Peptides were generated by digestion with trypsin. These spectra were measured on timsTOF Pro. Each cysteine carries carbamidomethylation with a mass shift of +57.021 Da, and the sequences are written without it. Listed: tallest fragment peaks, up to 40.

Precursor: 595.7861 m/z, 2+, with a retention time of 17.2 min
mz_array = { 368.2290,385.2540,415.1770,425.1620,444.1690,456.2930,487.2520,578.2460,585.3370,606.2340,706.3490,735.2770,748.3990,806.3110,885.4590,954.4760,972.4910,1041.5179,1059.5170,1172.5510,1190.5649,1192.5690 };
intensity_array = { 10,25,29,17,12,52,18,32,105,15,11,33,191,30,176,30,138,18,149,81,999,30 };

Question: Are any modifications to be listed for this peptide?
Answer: None.

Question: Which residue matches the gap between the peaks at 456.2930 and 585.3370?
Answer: Gap of 129.0440 observed, consistent with residue mass 129.0426 for glutamate (E).

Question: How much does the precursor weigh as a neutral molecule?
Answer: 1189.558 Da, which is the difference m/z − 1.00728 multiplied by 2.

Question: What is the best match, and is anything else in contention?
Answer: MSSHYEAPIR (0.99)

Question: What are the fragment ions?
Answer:
385.2540	y3
456.2930	y4
585.3370	y5
748.3990	y6
885.4590	y7
972.4910	y8
1059.5170	y9
606.2340	b5
735.2770	b6
806.3110	b7
368.2290	y3-NH3
954.4760	y8-H2O
1041.5179	y9-H2O
425.1620	b4-H2O
1190.5649	p

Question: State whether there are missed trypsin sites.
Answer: It has none.

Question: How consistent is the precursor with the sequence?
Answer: The m/z should be 595.7848 in theory, so the error is +2.2 ppm.

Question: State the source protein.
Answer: Quinol:cytochrome c oxidoreductase quinone-binding subunit 1 (SAMN05444388_101279, A0A1M6RBZ0), residues 1 to 10; number of other genes with the same peptide: 1.

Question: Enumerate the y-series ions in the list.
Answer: y3, y4, y5, y6, y7, y8 and y9.